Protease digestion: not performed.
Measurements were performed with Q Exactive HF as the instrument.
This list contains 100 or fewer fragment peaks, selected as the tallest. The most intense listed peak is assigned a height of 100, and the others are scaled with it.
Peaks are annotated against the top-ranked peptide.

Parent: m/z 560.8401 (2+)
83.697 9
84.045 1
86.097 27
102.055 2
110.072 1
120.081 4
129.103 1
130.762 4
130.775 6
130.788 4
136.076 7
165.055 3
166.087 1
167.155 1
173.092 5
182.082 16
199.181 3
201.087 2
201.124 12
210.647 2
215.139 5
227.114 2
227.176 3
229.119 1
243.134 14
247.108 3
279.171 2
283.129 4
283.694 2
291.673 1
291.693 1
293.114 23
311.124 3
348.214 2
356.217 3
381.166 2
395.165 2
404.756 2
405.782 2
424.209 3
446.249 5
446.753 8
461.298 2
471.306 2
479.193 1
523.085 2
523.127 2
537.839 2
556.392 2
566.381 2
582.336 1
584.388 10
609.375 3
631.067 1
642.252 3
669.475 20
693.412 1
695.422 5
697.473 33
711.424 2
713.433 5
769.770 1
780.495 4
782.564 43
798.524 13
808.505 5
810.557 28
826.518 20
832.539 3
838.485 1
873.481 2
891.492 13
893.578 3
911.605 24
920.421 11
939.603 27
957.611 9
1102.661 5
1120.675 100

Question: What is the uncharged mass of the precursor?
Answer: That works out to 1119.666 Da: (m/z − 1.00728) × 2.

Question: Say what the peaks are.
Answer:
182.08 → y(1)
311.12 → y(2)
424.21 → y(3)
471.31 → b(4)
584.39 → b(5)
697.47 → b(6)
810.56 → b(7)
405.78 → b(7) 2+
939.60 → b(8)
293.11 → y(2)-H2O
227.11 → b(2)-NH3
566.38 → b(5)-H2O
283.69 → b(5)-H2O 2+
461.30 → b(8)-H2O 2+
556.39 → a(5)
669.48 → a(6)
782.56 → a(7)
911.61 → a(8)
1120.68 → prec
356.22 → int ILE
84.05 → E-H2O immonium
86.10 → L/I immonium
102.06 → E immonium
136.08 → Y immonium

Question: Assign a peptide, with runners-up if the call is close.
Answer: {"SRVKLILEY": "very strong"}

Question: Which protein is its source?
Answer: COP9 signalosome complex subunit 6 (COPS6, Q7L5N1), residues 233 to 241.

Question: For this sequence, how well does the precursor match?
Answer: m/z calculated: 560.8399. Resulting error: +0.4 ppm.